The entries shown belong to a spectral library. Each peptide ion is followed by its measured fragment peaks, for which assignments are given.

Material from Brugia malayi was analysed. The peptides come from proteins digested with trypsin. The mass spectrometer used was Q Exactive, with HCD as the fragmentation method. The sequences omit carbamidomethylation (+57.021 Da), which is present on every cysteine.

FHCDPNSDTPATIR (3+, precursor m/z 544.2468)
557.337 [100] y5
285.133 [61] b2
110.071 [43] imm H
444.254 [39]
560.189 [36] b4
175.118 [34] y1
279.172 [31] y5^2
460.285 [29] y4
616.301 [22]
268.106 [22]
658.385 [18] y6
143.117 [17]
120.080 [16] imm F
187.143 [16] internal TI-CO
169.096 [15] internal PA
212.102 [15] internal PN
257.138 [15] a2
413.122 [14] internal HCD
389.249 [13] y3
445.162 [12] b3
270.143 [12] internal TPA
141.101 [12] internal PA-CO
212.117 [12]
532.567 [11]
166.060 [11]
129.102 [11]
171.112 [11]
729.384 [10]
538.575 [10] prec-H2O^3 13C
158.092 [9] y1-NH3
538.242 [9] prec-H2O^3
136.075 [9]
365.196 [8]
537.698 [8] b9^2
771.282 [8] b6
252.133 [7] internal TPA-H2O
805.411 [7]
115.086 [7]
395.111 [7]
271.175 [7] y2-NH3
773.411 [7] y7
116.070 [6]
284.196 [6]
298.095 [6] internal HC
397.134 [6]
157.060 [6]
860.443 [6] y8
288.201 [6] y2
167.081 [6]
215.138 [6] internal TI
147.112 [6]
171.075 [6]
532.238 [6]
414.159 [5] internal DPNS
130.086 [5]
101.071 [5]
973.342 [5] b8
427.228 [5]
159.112 [5]
217.080 [5] internal DT
614.361 [5]
226.118 [5]
276.064 [5] internal CD
155.092 [4]
363.635 [4]
329.697 [4] y6^2
185.055 [4] internal SD-H2O
372.221 [4] y3-NH3
126.091 [4]
442.274 [4] y4-H2O
299.133 [4] internal PNS
529.185 [4] b9-NH3^2
156.112 [4]
167.092 [4]
130.049 [4]
657.240 [4] b5
542.179 [4] b4-H2O
540.311 [4] y5-NH3
195.075 [4]
1074.385 [4] b9
421.150 [4] b7-NH3^2
260.112 [4]
441.116 [3]
197.127 [3] internal TI-H2O
112.087 [3] imm R-NH3
304.103 [3]
478.170 [3] b8-H2O^2
169.133 [3]
173.091 [3] internal AT
299.169 [3]
203.065 [3] internal SD
691.359 [3]
842.428 [3] y8-H2O
129.065 [3]
956.316 [3] b8-NH3
102.055 [3]
155.081 [3] internal AT-H2O
138.065 [3]
254.112 [3]
270.167 [3] y5-H2O^2
How sure: 0.99

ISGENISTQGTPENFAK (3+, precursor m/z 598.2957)
705.355 [100] y6
133.043 [72]
120.081 [65] imm F
276.064 [39]
501.229 [38] b5
863.422 [38] y8
341.145 [36] internal PEN
275.080 [33]
136.075 [32]
201.123 [32] b2
173.128 [31] a2
353.181 [30] y6^2
227.102 [28]
129.102 [26] y1-H2O
147.112 [25] y1
950.502 [25]
244.092 [23]
457.156 [23]
230.059 [23]
301.113 [22] internal GEN
200.139 [21] y2-H2O
861.404 [21]
388.145 [21] internal SGEN
187.071 [21]
219.149 [20]
199.107 [19]
479.260 [19] y4
440.130 [19]
101.071 [18] imm Q
456.154 [18]
218.149 [18] y2
142.086 [18]
159.091 [18]
130.086 [17] y1-NH3
114.091 [17]
439.124 [17]
845.415 [17] y8-H2O
199.180 [16]
456.207 [16]
484.201 [15] b5-NH3
614.314 [15] b6
183.112 [15] y3^2
102.055 [14] imm E
226.082 [14]
289.133 [13]
473.234 [13] a5
159.076 [13]
460.218 [13]
274.103 [13] internal SGE
228.134 [12]
296.123 [12]
258.054 [12]
234.126 [12]
488.212 [11] internal PENF
145.060 [11]
365.217 [11] y3
184.071 [11]
230.113 [10]
256.092 [10] internal SGE-H2O
262.118 [10]
175.118 [10]
171.076 [10]
306.159 [10]
608.302 [10] y5
279.097 [10]
418.146 [9]
141.066 [9]
417.142 [9]
1161.552 [9] y11-H2O
186.087 [9]
116.016 [9]
130.065 [9]
155.117 [8]
211.107 [8]
342.168 [8]
683.333 [8] b7-H2O
806.394 [8]
119.082 [8]
968.453 [8]
229.154 [7]
189.087 [7]
370.135 [7]
974.457 [7] y9-NH3
116.071 [7]
110.071 [7]
240.134 [7] y4^2
227.175 [7]
185.055 [7]
157.060 [7]
170.059 [7]
483.219 [7] b5-H2O
262.071 [6]
270.108 [6]
132.081 [6]
592.625 [6]
494.240 [6]
487.240 [6] y9-H2O^2
675.340 [6]
438.197 [6]
831.890 [6] y16-NH3^2
How sure: 0.99